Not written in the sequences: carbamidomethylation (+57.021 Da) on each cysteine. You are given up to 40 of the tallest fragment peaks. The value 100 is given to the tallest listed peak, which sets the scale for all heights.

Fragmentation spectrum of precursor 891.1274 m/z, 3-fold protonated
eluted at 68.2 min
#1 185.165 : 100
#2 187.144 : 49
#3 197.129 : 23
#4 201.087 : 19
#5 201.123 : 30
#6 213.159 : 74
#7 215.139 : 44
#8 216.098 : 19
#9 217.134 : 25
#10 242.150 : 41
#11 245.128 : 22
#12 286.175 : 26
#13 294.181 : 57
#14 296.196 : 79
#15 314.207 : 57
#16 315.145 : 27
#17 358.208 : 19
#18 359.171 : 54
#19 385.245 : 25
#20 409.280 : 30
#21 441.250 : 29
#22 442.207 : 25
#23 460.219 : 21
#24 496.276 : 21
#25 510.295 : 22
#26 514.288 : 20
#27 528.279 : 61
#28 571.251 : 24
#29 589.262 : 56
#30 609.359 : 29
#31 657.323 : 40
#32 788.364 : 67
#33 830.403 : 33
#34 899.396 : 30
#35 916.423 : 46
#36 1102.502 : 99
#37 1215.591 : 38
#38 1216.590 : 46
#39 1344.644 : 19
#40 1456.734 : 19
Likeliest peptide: IVTIAEPFNTELQLWQMESFFK (confidence 90%)
Mods: none
Chemical formula: C126H187N27O35S
Monoisotopic mass: 2670.3404 Da
Share of listed intensity explained: 88%
Bond coverage: 11 of 21
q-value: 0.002
Precursor neutral mass: 2670.360 Da
Fragment matches: 185.165 -> a2, 1102.502 -> y8, 296.196 -> b3-H2O, 213.159 -> b2, 788.364 -> y6, 528.279 -> y4, 314.207 -> b3, 294.181 -> y2, 589.262 -> internal-PFNTE, 359.171 -> internal-PFN, 187.144 -> internal-TI-CO, 916.423 -> y7, 1216.590 -> y9+i, 215.139 -> internal-TI, 242.150 -> internal-LQ, 657.323 -> y5, 1215.591 -> y9, 899.396 -> y7-NH3, 409.280 -> b4-H2O, 201.123 -> internal-VT, 609.359 -> b6-H2O, 441.250 -> y3, 315.145 -> internal-WQ, 286.175 -> internal-TIA, 217.134 -> internal-PF-CO, 385.245 -> internal-VTIA, 197.129 -> internal-TI-H2O, 245.128 -> internal-PF, 460.219 -> internal-PFNT, 1456.734 -> y11, 216.098 -> internal-NT, 201.087 -> internal-AE

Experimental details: Peptides were produced with trypsin as the protease. Spectra were acquired by HCD fragmentation; the instrument was Q Exactive.